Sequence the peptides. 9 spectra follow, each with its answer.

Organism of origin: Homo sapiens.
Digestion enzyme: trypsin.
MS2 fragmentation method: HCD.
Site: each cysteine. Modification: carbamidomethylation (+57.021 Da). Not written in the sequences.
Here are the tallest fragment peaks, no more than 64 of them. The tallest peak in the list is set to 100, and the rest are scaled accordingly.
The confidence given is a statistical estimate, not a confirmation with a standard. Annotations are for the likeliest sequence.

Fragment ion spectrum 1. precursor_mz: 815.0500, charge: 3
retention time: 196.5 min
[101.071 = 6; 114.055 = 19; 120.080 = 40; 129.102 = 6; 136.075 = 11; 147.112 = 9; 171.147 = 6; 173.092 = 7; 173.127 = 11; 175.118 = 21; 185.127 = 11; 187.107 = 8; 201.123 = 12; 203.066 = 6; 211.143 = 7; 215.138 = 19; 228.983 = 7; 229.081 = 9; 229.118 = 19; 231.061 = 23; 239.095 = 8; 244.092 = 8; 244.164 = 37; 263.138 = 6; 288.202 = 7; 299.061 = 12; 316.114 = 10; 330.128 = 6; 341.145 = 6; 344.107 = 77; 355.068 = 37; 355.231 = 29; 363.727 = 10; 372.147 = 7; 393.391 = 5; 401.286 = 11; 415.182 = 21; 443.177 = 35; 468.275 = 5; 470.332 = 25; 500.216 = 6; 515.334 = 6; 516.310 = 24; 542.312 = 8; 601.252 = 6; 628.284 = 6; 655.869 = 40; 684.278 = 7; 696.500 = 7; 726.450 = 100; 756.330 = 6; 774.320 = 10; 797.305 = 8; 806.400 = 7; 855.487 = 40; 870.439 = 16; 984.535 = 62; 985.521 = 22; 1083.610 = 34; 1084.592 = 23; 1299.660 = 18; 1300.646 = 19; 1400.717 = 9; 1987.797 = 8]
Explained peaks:
y1 175.118
y2 288.202
y3 401.286
y4 516.310
y6 726.450
y6^2 363.727
y7 855.487
y8 984.535
y9 1083.610
y9^2 542.312
y14-NH3^2 806.400
y15-NH3^2 870.439
b7-H2O 797.305
int. DDV 330.128
immonium Q 101.071
Best match: (+43.01)-ADDVDQQQTTNTVEEPLDLIR [probable]
Mods: carbamylation on the N-terminus
Share of listed intensity explained: 32%

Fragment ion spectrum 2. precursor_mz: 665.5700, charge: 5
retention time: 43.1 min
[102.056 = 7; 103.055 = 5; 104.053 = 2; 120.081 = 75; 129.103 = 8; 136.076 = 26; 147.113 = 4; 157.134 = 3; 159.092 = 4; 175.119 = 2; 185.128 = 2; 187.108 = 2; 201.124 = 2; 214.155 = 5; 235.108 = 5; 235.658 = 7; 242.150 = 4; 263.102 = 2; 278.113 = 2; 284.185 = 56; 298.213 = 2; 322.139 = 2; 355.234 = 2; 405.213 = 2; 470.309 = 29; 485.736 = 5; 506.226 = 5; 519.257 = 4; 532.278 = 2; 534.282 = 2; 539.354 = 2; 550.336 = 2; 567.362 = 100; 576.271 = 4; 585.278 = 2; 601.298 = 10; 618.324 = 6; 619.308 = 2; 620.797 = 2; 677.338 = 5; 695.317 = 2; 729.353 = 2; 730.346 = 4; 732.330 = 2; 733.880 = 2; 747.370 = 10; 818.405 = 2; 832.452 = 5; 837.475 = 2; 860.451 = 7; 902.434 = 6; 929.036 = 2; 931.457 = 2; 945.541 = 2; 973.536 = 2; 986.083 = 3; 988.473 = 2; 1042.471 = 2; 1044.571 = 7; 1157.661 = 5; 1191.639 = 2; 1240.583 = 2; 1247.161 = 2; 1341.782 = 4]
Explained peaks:
y1 175.119
y4 470.309
y4^2 235.658
y5 567.362
y5^2 284.185
y16^2 929.036
y26^3 973.536
b2 242.150
b3 405.213
b4 519.257
b5 618.324
b6 747.370
b7 818.405
b11 1240.583
y5-NH3 550.336
b5-NH3 601.298
b6-H2O 729.353
b6-NH3 730.346
b8-NH3 902.434
b9-H2O 988.473
b22-NH3^2 1247.161
a2 214.155
int. AL-CO 157.134
int. AL 185.128
int. YA 235.108
int. DF 263.102
int. YN 278.113
int. ALL 298.213
int. SYA 322.139
int. LLQ 355.234
int. YNVE 506.226
immonium E 102.056
immonium F 120.081
immonium Y 136.076
Best match: QLYNVEATSYALLALLQLKDFDFVPPVVR picked at isotope +1 [probable]
Mods: none
Share of listed intensity explained: 80%

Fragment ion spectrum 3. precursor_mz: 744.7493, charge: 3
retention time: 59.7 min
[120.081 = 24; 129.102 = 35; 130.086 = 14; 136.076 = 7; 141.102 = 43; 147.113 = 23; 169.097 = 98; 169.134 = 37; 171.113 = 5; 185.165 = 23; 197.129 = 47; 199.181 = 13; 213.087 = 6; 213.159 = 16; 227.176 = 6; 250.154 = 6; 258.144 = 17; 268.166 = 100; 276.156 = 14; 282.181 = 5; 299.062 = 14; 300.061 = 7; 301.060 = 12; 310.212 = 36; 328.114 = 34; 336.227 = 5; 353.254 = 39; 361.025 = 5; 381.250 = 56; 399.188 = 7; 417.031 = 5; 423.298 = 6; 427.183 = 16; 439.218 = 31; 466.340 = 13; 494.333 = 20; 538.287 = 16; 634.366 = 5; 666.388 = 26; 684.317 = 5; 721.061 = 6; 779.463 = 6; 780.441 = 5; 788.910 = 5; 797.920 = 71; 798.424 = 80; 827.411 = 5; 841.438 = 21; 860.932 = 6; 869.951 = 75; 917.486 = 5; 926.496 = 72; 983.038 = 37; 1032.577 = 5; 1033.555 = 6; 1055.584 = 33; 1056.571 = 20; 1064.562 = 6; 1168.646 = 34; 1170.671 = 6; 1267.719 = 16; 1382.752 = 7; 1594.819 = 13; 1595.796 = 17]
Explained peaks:
y1 147.113
y2 276.156
y3 439.218
y4 538.287
y5 666.388
y6 779.463
y8 1055.584
y9 1168.646
y10 1267.719
y10^2 634.366
y11 1382.752
y13 1594.819
y13^2 797.920
y14^2 841.438
y15^2 869.951
y16^2 926.496
y17^2 983.038
y18^2 1032.577
y19^3 721.061
b2 169.097
b3 268.166
b4 381.250
b5 494.333
b11 1064.562
y1-H2O 129.102
y1-NH3 130.086
y2-H2O 258.144
y13-H2O^2 788.910
y15-H2O^2 860.932
y16-H2O^2 917.486
b3-H2O 250.154
a2 141.102
a4 353.254
a5 466.340
int. PV-CO 169.134
int. LG 171.113
int. VI-CO 185.165
int. PV 197.129
int. IL-CO 199.181
int. PD 213.087
int. VI 213.159
int. IL 227.176
int. PVI 310.212
int. PDD 328.114
int. PVIL 423.298
int. PDDV 427.183
immonium F 120.081
immonium Y 136.076
y13^2 M+1 798.424
Best match: APVILGSPDDVLEFLKVYEK [confident]
Mods: none
Share of listed intensity explained: 91%

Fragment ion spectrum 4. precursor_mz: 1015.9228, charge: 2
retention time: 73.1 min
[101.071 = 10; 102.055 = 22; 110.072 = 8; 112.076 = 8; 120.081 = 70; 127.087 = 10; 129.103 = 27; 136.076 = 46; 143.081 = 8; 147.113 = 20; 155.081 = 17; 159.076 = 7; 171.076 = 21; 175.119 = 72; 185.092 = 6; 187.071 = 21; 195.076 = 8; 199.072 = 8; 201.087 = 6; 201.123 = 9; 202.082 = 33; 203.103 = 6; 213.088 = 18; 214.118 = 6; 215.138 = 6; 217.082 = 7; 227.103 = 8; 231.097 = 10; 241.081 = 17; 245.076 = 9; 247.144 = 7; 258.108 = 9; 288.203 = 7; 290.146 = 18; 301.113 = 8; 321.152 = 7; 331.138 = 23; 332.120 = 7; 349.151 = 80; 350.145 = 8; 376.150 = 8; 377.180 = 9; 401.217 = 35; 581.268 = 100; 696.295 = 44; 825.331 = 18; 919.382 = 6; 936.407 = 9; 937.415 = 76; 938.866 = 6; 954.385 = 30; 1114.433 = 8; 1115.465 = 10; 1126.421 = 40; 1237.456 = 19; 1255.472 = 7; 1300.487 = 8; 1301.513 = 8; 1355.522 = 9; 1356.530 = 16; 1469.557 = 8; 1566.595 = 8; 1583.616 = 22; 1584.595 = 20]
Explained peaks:
y1 175.119
y2 290.146
y3 377.180
y5 581.268
y6 696.295
y7 825.331
y8 954.385
y10 1126.421
y12 1355.522
y13 1469.557
y14 1583.616
b2 202.082
b3 349.151
y11-NH3 1237.456
y14-NH3 1566.595
b3-H2O 331.138
b3-NH3 332.120
a3 321.152
int. VN 214.118
int. DE-CO 217.082
int. DE 245.076
int. FV 247.144
int. QGD 301.113
immonium Q 101.071
immonium E 102.055
immonium F 120.081
Best match: NSFVNNTQGDEEN(+0.98)GFSDR [confident]
Mods: deamidation on N13
Share of listed intensity explained: 56%

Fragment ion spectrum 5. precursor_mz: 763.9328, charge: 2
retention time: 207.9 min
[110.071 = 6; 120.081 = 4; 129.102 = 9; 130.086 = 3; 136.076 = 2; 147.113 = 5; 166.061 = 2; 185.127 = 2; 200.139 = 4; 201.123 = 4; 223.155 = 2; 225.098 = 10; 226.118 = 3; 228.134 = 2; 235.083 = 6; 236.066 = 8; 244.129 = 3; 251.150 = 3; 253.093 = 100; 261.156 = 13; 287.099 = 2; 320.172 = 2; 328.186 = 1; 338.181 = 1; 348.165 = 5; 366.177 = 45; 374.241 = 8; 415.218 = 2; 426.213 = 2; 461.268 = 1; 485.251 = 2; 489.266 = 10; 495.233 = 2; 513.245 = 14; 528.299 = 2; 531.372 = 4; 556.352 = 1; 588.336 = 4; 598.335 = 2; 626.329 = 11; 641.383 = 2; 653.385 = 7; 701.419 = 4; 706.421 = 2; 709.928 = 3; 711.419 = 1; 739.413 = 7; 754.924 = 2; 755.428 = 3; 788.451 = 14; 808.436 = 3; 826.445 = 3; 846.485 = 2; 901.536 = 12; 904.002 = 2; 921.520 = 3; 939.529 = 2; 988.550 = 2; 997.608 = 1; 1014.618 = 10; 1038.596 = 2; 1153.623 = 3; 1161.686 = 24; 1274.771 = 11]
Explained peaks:
y1 147.113
y2 261.156
y3 374.241
y4 489.266
y5 588.336
y6 701.419
y7 788.451
y8 901.536
y9 1014.618
y10 1161.686
y11 1274.771
y12^2 706.421
b2 253.093
b3 366.177
b4 513.245
b5 626.329
b6 739.413
b7 826.445
b8 939.529
b9 1038.596
b10 1153.623
y1-H2O 129.102
y1-NH3 130.086
y2-NH3 244.129
b2-H2O 235.083
b3-H2O 348.165
b4-H2O 495.233
b7-H2O 808.436
b8-H2O 921.520
b8-H2O^2 461.268
a2 225.098
a3 338.181
a4 485.251
a5 598.335
a6 711.419
parent-H2O^2 754.924
int. LN-CO 200.139
int. LS 201.123
int. HI-CO 223.155
int. LN 228.134
int. HI 251.150
int. LVD 328.186
int. SLVD 415.218
immonium H 110.071
immonium F 120.081
parent-H2O^2 M+1 755.428
Best match: DHIFLLSLVDLNK [confident]
Mods: none
Share of listed intensity explained: 89%

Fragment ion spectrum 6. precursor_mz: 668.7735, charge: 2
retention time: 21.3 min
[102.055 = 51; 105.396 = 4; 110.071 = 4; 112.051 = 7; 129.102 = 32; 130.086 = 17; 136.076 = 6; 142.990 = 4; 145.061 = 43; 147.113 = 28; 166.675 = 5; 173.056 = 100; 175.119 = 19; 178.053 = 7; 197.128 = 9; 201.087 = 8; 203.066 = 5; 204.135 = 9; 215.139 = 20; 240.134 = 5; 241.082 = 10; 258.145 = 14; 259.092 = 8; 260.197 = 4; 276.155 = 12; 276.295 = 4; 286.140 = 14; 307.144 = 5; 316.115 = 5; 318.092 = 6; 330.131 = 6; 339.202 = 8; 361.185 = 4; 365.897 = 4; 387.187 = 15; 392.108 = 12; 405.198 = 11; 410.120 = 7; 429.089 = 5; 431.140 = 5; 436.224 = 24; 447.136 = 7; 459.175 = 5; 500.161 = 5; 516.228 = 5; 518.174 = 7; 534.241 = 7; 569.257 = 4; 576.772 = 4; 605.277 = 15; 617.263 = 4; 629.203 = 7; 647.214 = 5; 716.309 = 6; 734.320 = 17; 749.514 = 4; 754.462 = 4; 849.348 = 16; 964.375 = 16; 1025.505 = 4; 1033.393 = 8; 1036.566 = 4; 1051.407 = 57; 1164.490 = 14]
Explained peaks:
y1 147.113
y2 276.155
y3 405.198
y4 534.241
y5 605.277
y6 734.320
y7 849.348
y8 964.375
y9 1051.407
y10 1164.490
b1 173.056
b2 286.140
y1-H2O 129.102
y1-NH3 130.086
y3-H2O 387.187
y4-H2O 516.228
y6-H2O 716.309
y9-H2O 1033.393
a1 145.061
a2 258.145
int. EA 201.087
int. SD 203.066
int. EE-H2O 241.082
int. EE 259.092
int. DEA 316.115
int. SDD 318.092
int. EAE 330.131
int. DDEA 431.140
int. SDDE 447.136
int. EAEE 459.175
immonium E 102.055
Best match: (+43.01)-EISDDEAEEEK [confident]
Mods: carbamylation on the N-terminus
Share of listed intensity explained: 71%

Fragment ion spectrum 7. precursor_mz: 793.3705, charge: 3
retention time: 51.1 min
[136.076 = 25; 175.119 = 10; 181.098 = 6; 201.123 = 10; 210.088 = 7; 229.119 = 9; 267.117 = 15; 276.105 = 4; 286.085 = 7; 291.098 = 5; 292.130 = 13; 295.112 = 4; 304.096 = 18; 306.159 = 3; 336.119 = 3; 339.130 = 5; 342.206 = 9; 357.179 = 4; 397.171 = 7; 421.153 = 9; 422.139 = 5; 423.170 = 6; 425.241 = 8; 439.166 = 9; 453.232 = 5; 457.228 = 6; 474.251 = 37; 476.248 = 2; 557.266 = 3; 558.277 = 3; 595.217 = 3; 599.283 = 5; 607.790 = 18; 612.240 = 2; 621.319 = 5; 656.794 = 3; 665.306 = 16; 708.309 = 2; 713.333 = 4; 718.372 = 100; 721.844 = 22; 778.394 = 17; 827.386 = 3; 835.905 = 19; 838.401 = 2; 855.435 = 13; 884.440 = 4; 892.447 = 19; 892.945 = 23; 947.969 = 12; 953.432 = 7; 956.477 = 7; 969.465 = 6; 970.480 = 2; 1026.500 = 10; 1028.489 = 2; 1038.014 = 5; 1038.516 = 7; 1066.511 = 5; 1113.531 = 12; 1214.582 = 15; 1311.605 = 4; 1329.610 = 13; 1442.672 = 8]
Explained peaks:
y1 175.119
y2 306.159
y4 474.251
y5 621.319
y6 718.372
y7 855.435
y8 969.465
y9 1026.500
y10 1113.531
y10^2 557.266
y11 1214.582
y11^2 607.790
y12 1329.610
y12^2 665.306
y13 1442.672
y13^2 721.844
y14^2 778.394
y15^2 835.905
y16^2 892.447
y17^2 956.477
y18^2 1038.014
b3 304.096
b5 595.217
b6 708.309
y4-NH3 457.228
y4-NH3^2 229.119
y7-NH3 838.401
y11-NH3^2 599.283
y12-H2O 1311.605
y12-NH3^2 656.794
y13-NH3^2 713.333
y15-NH3^2 827.386
y17-NH3^2 947.969
b3-H2O 286.085
a3 276.105
int. MY-CO 267.117
int. YQ 292.130
int. MY 295.112
int. LDI 342.206
int. QLD 357.179
int. MYQ 423.170
immonium Y 136.076
y16^2 M+1 892.945
y18^2 M+1 1038.516
Best match: GDMYQLDILDTSGNHPFPAMR [confident]
Mods: none
Share of listed intensity explained: 84%

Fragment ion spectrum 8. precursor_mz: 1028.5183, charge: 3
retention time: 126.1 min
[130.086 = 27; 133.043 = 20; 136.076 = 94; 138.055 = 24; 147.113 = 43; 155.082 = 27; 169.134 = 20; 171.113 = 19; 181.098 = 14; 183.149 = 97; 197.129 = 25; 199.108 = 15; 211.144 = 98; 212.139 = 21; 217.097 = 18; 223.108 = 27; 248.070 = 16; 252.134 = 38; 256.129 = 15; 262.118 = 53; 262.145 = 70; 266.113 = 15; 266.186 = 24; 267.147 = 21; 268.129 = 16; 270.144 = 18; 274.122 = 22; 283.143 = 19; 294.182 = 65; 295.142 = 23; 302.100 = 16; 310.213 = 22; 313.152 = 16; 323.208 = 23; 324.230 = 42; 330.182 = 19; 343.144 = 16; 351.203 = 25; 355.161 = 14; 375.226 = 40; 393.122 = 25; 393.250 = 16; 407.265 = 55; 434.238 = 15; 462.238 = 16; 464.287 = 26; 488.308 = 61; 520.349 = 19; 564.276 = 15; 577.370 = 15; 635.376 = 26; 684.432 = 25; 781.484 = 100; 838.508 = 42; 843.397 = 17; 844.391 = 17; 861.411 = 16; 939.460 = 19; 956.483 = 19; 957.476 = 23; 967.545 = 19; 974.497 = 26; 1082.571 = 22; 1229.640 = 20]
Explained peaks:
y1 147.113
y3 375.226
y4 488.308
y6 684.432
y7 781.484
y8 838.508
y9 967.545
y10 1082.571
y11 1229.640
b2 262.118
b9 861.411
b10 974.497
y1-NH3 130.086
b9-H2O 843.397
b9-NH3 844.391
b10-H2O 956.483
b10-NH3 957.476
int. GPP 252.134
int. GPT 256.129
int. PPV 294.182
int. DEG 302.100
int. PVL 310.213
int. GGPT 313.152
int. IPI 324.230
int. GPPV 351.203
int. PPVL 407.265
int. PPVLL 520.349
int. PPVLLD 635.376
immonium C(cam) 133.043
immonium Y 136.076
Best match: FNIGGPTSSIPILCSYFFDEGPPVLLDK [probable]
Mods: only the fixed ones
Share of listed intensity explained: 54%

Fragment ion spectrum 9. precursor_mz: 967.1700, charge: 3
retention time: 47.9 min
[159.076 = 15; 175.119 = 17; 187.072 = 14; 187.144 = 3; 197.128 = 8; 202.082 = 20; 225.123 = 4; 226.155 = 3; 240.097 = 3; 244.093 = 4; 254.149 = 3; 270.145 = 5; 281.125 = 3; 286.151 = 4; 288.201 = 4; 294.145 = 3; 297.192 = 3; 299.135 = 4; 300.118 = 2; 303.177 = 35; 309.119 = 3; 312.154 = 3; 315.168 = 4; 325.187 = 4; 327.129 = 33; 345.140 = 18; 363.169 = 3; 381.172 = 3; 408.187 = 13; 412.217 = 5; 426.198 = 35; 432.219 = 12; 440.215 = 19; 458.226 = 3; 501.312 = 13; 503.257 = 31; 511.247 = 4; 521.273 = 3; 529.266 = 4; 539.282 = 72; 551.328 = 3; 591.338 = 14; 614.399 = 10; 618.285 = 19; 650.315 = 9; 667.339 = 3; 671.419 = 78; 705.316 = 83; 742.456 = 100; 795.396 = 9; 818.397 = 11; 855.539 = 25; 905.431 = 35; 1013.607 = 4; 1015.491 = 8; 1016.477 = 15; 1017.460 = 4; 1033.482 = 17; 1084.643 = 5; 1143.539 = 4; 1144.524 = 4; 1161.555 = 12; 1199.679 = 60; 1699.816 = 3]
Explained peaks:
y1 175.119
y2 303.177
y3 432.219
y4 503.257
y5 618.285
y6 705.316
y7 818.397
y8 905.431
y9 1033.482
y10 1161.555
y2-NH3 286.151
y10-H2O 1143.539
y10-NH3 1144.524
y15-NH3 1699.816
int. ISN 315.168
Best match: LRSEIDNVKKQISNLQQSISDAEQR [probable]
Mods: none
Share of listed intensity explained: 30%